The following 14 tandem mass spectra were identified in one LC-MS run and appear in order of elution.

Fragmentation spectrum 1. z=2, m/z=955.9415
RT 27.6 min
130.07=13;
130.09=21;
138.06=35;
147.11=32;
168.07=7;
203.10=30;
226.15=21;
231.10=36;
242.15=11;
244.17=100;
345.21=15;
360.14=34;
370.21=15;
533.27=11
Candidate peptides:
1. TEEVEC(+57.02)HTHGWSLTPK, probability 90%
Mass error: +2.9 ppm; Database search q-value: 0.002; Measured neutral mass: 1909.868 Da
Identified fragments:
- y1, 147.11
- y2, 244.17
- y3, 345.21
- b2, 231.10
- b3, 360.14
- y1-17, 130.09
- y2-18, 226.15
- a2, 203.10

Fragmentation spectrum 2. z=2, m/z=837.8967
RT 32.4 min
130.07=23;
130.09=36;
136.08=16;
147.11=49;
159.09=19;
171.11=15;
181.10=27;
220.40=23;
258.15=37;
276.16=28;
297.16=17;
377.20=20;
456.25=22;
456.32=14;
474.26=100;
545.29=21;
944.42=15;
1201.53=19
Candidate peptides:
1. KGEELEEEWAPTEK, probability 90%
Mass error: +0.2 ppm; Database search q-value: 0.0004; Measured neutral mass: 1673.779 Da
Identified fragments:
- y1, 147.11
- y2, 276.16
- y3, 377.20
- y4, 474.26
- y5, 545.29
- b8, 944.42
- b10, 1201.53
- y1-17, 130.09
- y2-18, 258.15
- y4-18, 456.25
- b3-18, 297.16
- immonium W, 159.09

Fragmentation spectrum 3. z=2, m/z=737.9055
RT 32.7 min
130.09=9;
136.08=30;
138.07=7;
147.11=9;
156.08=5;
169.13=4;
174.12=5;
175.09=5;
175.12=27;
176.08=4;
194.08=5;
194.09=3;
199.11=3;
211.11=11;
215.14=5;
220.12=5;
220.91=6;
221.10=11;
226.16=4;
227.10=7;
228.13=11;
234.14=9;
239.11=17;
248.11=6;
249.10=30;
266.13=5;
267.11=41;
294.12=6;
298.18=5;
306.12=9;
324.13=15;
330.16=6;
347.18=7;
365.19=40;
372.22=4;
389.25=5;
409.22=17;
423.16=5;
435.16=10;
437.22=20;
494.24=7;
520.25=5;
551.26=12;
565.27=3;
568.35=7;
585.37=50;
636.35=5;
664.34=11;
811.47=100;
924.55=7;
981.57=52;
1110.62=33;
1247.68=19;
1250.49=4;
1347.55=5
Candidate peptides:
1. VQHEGLPEPVTLR, probability 99%
Mass error: +1.7 ppm; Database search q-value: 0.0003; Measured neutral mass: 1473.796 Da
Identified fragments:
- y1, 175.12
- y3, 389.25
- y5, 585.37
- y7, 811.47
- y8, 924.55
- y9, 981.57
- y10, 1110.62
- y11, 1247.68
- b2, 228.13
- b3, 365.19
- b4, 494.24
- b5, 551.26
- b6, 664.34
- y3-17, 372.22
- y5-17, 568.35
- b2-17, 211.11
- b3-18, 347.18
- a6, 636.35
- PE-28 internal, 199.11
- TL internal, 215.14
- PE internal, 227.10
- HE-28 internal, 239.11
- HE-18 internal, 249.10
- QH internal, 266.13
- HE internal, 267.11
- PVT internal, 298.18
- HEG-18 internal, 306.12
- HEG internal, 324.13
- HEGL internal, 437.22

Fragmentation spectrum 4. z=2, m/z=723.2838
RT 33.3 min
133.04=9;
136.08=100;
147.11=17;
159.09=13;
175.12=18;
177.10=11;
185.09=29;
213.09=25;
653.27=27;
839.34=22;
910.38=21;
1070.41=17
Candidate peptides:
1. DPYC(+57.02)AWSGSSC(+57.02)R, probability 99%
Mass error: +2.1 ppm; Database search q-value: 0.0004; Measured neutral mass: 1444.553 Da
Identified fragments:
- y1, 175.12
- y6, 653.27
- y7, 839.34
- y8, 910.38
- y9, 1070.41
- b2, 213.09
- a2, 185.09
- immonium C(cam), 133.04
- immonium Y, 136.08
- immonium W, 159.09

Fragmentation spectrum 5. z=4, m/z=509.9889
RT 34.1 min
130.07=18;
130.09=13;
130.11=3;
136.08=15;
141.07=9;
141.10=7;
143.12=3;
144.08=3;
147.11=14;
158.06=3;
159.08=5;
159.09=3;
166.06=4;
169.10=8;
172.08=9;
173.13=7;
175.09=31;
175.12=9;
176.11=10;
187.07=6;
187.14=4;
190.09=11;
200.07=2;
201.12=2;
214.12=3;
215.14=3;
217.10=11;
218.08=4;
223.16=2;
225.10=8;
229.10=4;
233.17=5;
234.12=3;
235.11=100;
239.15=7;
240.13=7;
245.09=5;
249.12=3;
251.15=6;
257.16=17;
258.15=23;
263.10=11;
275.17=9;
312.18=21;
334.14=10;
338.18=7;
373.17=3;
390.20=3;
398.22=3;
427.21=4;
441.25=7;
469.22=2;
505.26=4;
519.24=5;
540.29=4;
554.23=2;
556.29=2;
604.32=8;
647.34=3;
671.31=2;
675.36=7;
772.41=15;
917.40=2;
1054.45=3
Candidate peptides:
1. DFADFIHSSNQQKEDQK, probability 90%
Mass error: +1.4 ppm; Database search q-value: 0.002; Measured neutral mass: 2035.926 Da
Identified fragments:
- y1, 147.11
- y2, 275.17
- y3, 390.20
- y4, 519.24
- y5, 647.34
- b2, 263.10
- b3, 334.14
- y1-17, 130.09
- y2-18, 257.16
- y2-17, 258.15
- y3-17, 373.17
- b2-18, 245.09
- a2, 235.11
- IHS internal, 338.18
- FIH internal, 398.22

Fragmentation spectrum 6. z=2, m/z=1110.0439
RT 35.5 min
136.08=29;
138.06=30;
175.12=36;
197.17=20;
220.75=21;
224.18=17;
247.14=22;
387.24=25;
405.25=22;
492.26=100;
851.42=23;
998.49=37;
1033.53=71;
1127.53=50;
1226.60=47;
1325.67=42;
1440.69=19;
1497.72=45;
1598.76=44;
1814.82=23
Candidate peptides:
1. KLYSETGDVVEFAC(+57.02)KPGYR, probability 99%
Mass error: +0.2 ppm; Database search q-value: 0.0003; Measured neutral mass: 2218.073 Da
Identified fragments:
- y1, 175.12
- y4, 492.26
- y7, 851.42
- y8, 998.49
- y9, 1127.53
- y10, 1226.60
- y11, 1325.67
- y12, 1440.69
- y13, 1497.72
- y14, 1598.76
- b3, 405.25
- b2-18, 224.18
- b3-18, 387.24
- immonium Y, 136.08

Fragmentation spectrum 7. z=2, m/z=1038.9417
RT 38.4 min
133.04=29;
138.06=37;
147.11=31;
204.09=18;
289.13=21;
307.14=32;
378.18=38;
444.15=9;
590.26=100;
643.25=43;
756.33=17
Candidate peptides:
1. (-17.03)-QQC(+57.02)KDIDEC(+57.02)DIVPDAC(+57.02)K, probability 90%
Mass error: +4.3 ppm; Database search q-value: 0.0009; Measured neutral mass: 2075.869 Da
Identified fragments:
- y1, 147.11
- y2, 307.14
- y3, 378.18
- y5, 590.26
- b5, 643.25
- b6, 756.33
- y2-18, 289.13
- PDAC(+57.02) internal, 444.15
- immonium C(cam), 133.04

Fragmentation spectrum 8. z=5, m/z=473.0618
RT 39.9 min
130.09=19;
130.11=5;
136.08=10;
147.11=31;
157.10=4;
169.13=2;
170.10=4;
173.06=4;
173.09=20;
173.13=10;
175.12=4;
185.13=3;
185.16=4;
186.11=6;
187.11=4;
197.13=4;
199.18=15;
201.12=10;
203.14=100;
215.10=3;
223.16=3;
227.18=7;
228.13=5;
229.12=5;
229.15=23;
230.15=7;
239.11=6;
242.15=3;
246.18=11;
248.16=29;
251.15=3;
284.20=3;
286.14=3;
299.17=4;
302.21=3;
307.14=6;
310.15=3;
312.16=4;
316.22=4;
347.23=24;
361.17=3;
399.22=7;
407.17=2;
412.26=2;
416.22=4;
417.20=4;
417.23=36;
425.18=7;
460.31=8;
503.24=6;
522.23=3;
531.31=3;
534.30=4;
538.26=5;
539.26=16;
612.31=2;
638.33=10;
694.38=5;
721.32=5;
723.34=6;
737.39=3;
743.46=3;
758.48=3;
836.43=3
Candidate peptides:
1. KDGTHVVETVDATHIGQLIVTK, probability 90%
Mass error: +1.1 ppm; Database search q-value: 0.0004; Measured neutral mass: 2360.273 Da
Identified fragments:
- y1, 147.11
- y2, 248.16
- y3, 347.23
- y4, 460.31
- y7, 758.48
- b5, 539.26
- b6, 638.33
- b7, 737.39
- y1-17, 130.09
- y2-18, 230.15
- b5-17, 522.23
- VDA internal, 286.14
- IGQ internal, 299.17
- ATH internal, 310.15
- IGQL internal, 412.26
- DATH internal, 425.18

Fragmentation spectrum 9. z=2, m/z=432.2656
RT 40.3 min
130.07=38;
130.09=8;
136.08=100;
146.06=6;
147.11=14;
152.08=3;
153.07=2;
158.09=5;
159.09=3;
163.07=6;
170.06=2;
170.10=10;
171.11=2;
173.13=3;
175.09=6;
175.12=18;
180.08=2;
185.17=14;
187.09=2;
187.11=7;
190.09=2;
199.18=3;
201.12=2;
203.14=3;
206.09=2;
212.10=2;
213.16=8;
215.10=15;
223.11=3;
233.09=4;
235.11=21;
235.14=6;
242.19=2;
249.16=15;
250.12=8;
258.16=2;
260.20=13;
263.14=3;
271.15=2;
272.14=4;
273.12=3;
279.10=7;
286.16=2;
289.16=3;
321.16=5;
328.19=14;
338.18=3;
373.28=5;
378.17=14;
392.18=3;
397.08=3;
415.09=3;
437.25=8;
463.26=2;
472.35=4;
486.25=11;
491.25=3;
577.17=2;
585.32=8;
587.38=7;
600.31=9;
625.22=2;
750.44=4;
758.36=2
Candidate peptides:
1. LYDVLIK, probability 99%
Mass error: +0.3 ppm; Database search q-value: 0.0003; Measured neutral mass: 862.517 Da
Identified fragments:
- y1, 147.11
- y2, 260.20
- y3, 373.28
- y4, 472.35
- y5, 587.38
- y6, 750.44
- b3, 392.18
- b4, 491.25
- y1-17, 130.09
- y2-18, 242.19
- a2, 249.16
- a4, 463.26
- DVL internal, 328.19
- YDV internal, 378.17
- immonium Y, 136.08

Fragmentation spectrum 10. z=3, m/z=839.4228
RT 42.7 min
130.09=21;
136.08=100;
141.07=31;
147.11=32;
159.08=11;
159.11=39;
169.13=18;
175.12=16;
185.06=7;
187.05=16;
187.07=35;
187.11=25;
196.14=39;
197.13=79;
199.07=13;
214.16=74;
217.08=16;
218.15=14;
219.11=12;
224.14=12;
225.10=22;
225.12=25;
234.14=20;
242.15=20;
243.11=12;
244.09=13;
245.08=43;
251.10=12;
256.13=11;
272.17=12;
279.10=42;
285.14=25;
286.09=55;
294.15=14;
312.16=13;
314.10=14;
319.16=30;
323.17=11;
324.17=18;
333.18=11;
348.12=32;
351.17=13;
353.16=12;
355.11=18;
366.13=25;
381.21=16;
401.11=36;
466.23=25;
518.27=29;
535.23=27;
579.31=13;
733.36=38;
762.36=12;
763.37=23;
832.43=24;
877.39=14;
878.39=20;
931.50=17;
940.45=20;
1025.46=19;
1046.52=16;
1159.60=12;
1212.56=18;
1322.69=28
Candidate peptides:
1. QLSGGQNSVSHVYLDVVSQHFSK, probability 99%
Mass error: +0.4 ppm; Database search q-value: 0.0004; Measured neutral mass: 2515.247 Da
Identified fragments:
- y1, 147.11
- y2, 234.14
- y3, 381.21
- y4, 518.27
- y6, 733.36
- y7, 832.43
- y8, 931.50
- y9, 1046.52
- y10, 1159.60
- y11, 1322.69
- b2, 242.15
- y1-17, 130.09
- b2-18, 224.14
- b2-17, 225.12
- b3-17, 312.16
- b10-18, 940.45
- a2, 214.16
- GGQ internal, 243.11
- VSH internal, 324.17
- SQH internal, 353.16
- immonium Y, 136.08

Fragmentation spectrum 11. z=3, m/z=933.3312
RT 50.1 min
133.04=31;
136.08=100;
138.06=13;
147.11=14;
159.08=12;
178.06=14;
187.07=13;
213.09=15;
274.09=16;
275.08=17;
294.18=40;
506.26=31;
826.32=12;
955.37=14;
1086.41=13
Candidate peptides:
1. DATC(+57.02)NC(+57.02)DFNC(+57.02)QYYMEC(+57.02)C(+57.02)PDFK, probability 90%
Mass error: +1.3 ppm; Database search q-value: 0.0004; Measured neutral mass: 2796.972 Da
Identified fragments:
- y1, 147.11
- y2, 294.18
- y4, 506.26
- y6, 826.32
- y7, 955.37
- y8, 1086.41
- b2, 187.07
- a2, 159.08
- PD internal, 213.09
- C(+57.02)N internal, 275.08
- immonium C(cam), 133.04
- immonium Y, 136.08

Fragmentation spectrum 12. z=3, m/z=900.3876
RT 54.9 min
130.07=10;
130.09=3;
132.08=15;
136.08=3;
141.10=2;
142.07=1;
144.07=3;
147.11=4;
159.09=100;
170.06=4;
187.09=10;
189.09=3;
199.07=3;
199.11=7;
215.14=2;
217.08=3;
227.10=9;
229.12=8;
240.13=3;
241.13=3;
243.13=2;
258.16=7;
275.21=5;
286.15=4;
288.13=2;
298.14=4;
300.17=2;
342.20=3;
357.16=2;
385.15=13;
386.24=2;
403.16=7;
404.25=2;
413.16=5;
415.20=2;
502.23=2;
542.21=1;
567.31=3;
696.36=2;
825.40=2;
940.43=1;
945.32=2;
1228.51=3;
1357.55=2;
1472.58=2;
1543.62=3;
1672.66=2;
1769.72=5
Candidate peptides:
1. DTWVELWPEADEC(+57.02)QDEEYEKK, probability 99%
Mass error: +1.1 ppm; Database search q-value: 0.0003; Measured neutral mass: 2698.141 Da
Identified fragments:
- y1, 147.11
- y2, 275.21
- y3, 404.25
- y4, 567.31
- y5, 696.36
- y6, 825.40
- y7, 940.43
- y9, 1228.51
- y10, 1357.55
- y11, 1472.58
- y12, 1543.62
- y13, 1672.66
- y14, 1769.72
- b2, 217.08
- b3, 403.16
- b4, 502.23
- y1-17, 130.09
- y3-18, 386.24
- b2-18, 199.07
- b3-18, 385.15
- a2, 189.09
- PE-28 internal, 199.11
- EL-28 internal, 215.14
- PE internal, 227.10
- VE internal, 229.12
- EL internal, 243.13
- WV-28 internal, 258.16
- WV internal, 286.15
- TW internal, 288.13
- PEA internal, 298.14
- LW internal, 300.17
- VEL internal, 342.20
- PEAD internal, 413.16
- WVE internal, 415.20
- PEADE internal, 542.21
- immonium Y, 136.08
- immonium W, 159.09

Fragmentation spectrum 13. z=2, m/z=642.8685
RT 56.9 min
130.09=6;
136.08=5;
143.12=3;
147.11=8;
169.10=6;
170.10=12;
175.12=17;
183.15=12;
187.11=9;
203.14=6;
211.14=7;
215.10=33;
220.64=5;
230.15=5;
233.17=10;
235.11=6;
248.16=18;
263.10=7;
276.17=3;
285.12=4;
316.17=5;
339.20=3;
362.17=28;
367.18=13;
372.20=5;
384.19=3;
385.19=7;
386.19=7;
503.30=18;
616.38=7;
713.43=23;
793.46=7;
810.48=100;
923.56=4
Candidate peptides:
1. VDFLPPIGAISR, probability 99%
Mass error: -1.0 ppm; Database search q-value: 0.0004; Measured neutral mass: 1283.722 Da
Identified fragments:
- y1, 175.12
- y5, 503.30
- y6, 616.38
- y7, 713.43
- y8, 810.48
- y9, 923.56
- b2, 215.10
- b3, 362.17
- y8-17, 793.46
- a2, 187.11
- LP-28 internal, 183.15
- LP internal, 211.14
- DF-28 internal, 235.11
- DF internal, 263.10
- PIGA internal, 339.20

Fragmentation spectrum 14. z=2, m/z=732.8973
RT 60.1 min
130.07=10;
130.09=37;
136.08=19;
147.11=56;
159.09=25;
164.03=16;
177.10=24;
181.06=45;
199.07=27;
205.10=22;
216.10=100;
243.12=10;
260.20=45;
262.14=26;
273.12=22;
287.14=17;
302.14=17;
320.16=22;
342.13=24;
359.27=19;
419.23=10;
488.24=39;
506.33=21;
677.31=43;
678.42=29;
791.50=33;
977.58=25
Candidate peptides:
1. SQGNTWLTAFVLK, probability 99%
Mass error: +1.9 ppm; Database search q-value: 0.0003; Measured neutral mass: 1463.780 Da
Identified fragments:
- y1, 147.11
- y2, 260.20
- y3, 359.27
- y4, 506.33
- y6, 678.42
- y7, 791.50
- y8, 977.58
- b2, 216.10
- b3, 273.12
- y1-17, 130.09
- b2-17, 199.07
- TAF internal, 320.16
- TAFV internal, 419.23
- immonium W, 159.09

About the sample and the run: The sample comes from Equus caballus. Sample conditions: material: synovial fluid; health: osteoarthritis; extract: ProteoMiner low-abundance protein enrichment, on-bead tryptic digest. The sample was digested using trypsin. Mass spectrometer used: Q Exactive.